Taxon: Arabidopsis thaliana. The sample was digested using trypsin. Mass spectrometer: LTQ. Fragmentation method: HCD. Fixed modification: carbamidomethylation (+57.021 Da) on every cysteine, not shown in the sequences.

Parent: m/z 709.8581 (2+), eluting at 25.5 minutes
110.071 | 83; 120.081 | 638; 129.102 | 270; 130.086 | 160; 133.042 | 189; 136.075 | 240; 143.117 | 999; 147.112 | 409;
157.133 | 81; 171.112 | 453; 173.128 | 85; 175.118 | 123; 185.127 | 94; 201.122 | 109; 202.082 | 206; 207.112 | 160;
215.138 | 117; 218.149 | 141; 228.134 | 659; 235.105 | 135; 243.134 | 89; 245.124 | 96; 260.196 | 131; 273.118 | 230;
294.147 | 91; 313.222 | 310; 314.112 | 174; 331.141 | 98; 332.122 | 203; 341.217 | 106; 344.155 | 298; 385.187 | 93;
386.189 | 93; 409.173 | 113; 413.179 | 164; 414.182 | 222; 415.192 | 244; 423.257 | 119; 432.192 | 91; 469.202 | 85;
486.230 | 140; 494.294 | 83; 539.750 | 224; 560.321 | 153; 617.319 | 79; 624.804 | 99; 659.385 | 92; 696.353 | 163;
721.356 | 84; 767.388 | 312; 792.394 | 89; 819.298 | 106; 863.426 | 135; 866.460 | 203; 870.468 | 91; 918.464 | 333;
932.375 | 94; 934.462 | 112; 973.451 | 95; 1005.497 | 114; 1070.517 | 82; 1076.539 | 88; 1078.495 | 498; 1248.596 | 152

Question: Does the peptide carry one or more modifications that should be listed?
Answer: No modifications to list.

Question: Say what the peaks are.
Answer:
  147.11 y1
  260.20 y2
  423.26 y3
  560.32 y4
  659.39 y5
  918.46 y8
  1078.50 y9
  539.75 y9^2+
  1248.60 y11
  624.80 y11^2+
  171.11 b2
  228.13 b3
  341.22 b4
  129.10 y1-H2O
  130.09 y1-NH3
  143.12 a2
  313.22 a4
  331.14 int(GIC)
  110.07 H immonium
  133.04 C(cam) immonium
  136.08 Y immonium

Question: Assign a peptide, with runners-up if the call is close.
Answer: AVGICGSDVHYLK
Estimated confidence: confident
Probable second peptide in the scan: FSNGM(ox)VASDYLAK, 2+, precursor 709.84. Ions: y2 218.15, b2 235.11, y4 494.29, y6 696.35, y7 767.39, y8 866.46, y10 1070.52